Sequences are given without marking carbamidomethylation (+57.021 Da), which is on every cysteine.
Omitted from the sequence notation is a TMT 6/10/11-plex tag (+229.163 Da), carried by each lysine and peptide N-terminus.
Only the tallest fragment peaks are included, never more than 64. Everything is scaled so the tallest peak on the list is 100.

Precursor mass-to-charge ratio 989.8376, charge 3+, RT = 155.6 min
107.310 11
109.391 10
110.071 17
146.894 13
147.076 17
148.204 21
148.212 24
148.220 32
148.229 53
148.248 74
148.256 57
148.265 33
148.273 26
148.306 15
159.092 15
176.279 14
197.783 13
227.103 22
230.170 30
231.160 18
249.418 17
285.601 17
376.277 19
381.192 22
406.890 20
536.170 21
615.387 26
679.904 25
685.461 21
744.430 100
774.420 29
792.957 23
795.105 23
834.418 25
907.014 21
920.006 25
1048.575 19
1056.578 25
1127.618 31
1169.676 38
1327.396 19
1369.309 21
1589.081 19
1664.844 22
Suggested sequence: LKTIWEEEPIDCTPPWYFGQ (prob. 0.90)
Modified residues: only the fixed ones; Elemental formula: C134[13C]8H205N27[15N]2O38S; Calculated monoisotopic mass: 2966.4930 Da; Error: -0.7 ppm; Cleavages seen: 6 of 19; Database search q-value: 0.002; Protein: N-ribosyldihydronicotinamide:quinone dehydrogenase 2 (NQO2, A0ABI7XUE5); Position in protein: 264-283; Organism: Felis catus; Measured neutral mass: 2966.491 Da; Order taken from the database: L1-E6, I10-D11, C12-G19
Annotated peaks:
y(1) 147.076
Imm-W 159.092
tag ion 230.170
b(6)^2+ 615.387
b(7)^2+ 679.904
b(8)^2+ 744.430
b(9)^2+ 792.957
b(11)^2+ 907.014

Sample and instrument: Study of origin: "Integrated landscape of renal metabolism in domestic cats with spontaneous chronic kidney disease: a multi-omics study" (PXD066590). Source species: Felis catus. Sample details: material: kidney medulla. Enzymatic digestion was performed using trypsin. MS used: Orbitrap Fusion Lumos.